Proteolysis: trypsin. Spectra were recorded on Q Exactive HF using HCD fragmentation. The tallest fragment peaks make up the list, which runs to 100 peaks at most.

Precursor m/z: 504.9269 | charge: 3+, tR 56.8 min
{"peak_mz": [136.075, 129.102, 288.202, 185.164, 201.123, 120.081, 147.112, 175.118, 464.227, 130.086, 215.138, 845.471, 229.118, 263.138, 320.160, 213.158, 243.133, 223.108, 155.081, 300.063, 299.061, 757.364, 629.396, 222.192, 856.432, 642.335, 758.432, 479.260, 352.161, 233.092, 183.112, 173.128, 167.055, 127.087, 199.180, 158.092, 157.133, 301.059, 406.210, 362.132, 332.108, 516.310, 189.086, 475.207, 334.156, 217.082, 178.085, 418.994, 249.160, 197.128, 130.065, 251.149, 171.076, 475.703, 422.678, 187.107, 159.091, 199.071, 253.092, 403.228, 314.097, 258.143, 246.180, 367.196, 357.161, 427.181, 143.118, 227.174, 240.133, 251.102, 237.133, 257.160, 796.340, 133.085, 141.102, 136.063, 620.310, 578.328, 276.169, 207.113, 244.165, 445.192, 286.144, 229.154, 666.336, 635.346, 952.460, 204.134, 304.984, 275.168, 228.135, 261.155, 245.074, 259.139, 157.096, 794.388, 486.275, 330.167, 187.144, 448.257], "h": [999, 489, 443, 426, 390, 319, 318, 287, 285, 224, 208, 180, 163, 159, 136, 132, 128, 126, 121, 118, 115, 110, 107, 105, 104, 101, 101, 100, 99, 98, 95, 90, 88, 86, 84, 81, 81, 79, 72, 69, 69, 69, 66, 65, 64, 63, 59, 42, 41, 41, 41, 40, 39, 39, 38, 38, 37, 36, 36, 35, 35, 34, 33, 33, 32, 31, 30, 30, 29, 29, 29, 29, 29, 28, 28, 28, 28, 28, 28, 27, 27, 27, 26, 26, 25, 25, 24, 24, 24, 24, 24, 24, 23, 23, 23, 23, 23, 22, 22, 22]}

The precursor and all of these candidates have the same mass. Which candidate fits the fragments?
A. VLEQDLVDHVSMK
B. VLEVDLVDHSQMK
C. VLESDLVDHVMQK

Option C. b and y ions matched to peaks: 2 for A, 3 for B and 7 for C.

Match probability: 99%
Peaks accounted for:
- y1-H2O+, 129.10
- a2+, 185.16
- y1+, 147.11
- y1-NH3+, 130.09
- b2+, 213.16
- y6+, 757.36
- y7+, 856.43
- y5+, 642.34
- y3+, 406.21
- y2-NH3+, 258.14
- y2-H2O+, 257.16
- y2+, 275.17
Likely interfering peptide: YSEILDLR, charge 2, m/z 504.77; its peaks: y1+ 175.12, b2+ 251.10, y2+ 288.20, y3+ 403.23, y4+ 516.31, y5+ 629.40, y6+ 758.43, y7+ 845.47